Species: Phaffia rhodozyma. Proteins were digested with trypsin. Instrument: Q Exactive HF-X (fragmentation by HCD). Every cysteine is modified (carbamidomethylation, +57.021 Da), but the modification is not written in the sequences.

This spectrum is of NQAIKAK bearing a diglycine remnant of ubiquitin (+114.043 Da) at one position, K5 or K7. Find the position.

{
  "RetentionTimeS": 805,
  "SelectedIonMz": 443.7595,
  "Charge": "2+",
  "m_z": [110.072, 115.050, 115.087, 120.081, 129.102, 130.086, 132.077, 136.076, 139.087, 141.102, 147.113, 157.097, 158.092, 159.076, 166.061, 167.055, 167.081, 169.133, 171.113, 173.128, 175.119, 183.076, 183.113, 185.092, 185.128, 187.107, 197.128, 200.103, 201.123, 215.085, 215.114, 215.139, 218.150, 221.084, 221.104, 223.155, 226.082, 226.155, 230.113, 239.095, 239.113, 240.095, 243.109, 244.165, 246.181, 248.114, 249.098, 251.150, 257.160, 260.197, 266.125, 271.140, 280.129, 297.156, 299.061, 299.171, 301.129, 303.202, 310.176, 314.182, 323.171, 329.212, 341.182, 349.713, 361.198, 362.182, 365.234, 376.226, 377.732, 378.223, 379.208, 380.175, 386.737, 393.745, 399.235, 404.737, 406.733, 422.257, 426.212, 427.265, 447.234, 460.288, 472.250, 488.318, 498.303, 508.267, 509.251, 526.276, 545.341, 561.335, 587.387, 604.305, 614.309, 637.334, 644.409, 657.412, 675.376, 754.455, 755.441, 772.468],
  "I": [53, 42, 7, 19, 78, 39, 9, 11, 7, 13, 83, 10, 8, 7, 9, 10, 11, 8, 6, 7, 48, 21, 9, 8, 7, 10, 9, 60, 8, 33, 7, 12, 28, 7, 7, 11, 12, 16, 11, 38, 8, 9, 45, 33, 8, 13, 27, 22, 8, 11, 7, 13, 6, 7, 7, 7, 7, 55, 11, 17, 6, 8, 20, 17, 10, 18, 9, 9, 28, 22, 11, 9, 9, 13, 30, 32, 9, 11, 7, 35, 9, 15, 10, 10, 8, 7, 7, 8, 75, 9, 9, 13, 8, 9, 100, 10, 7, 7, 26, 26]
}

Supporting ion data: y1 at 147.113 and y2 at 218.150. Fit: K5, not K7. The site of modification is K5; the peptide is NQAIK[+114.0429]AK.

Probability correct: 98%
Peak annotations:
y1: 147.113
y2: 218.150
y3: 460.288
y5: 644.409
y6: 772.468
y6^2+: 386.737
b2: 243.109
y1-H2O: 129.102
y1-NH3: 130.086
y2-NH3: 201.123
y6-NH3: 755.441
y6-NH3^2+: 378.223
b2-NH3: 226.082
a2: 215.114
internal-AIK[+114.0429]: 427.265
internal-AIK[+114.0429]A: 498.303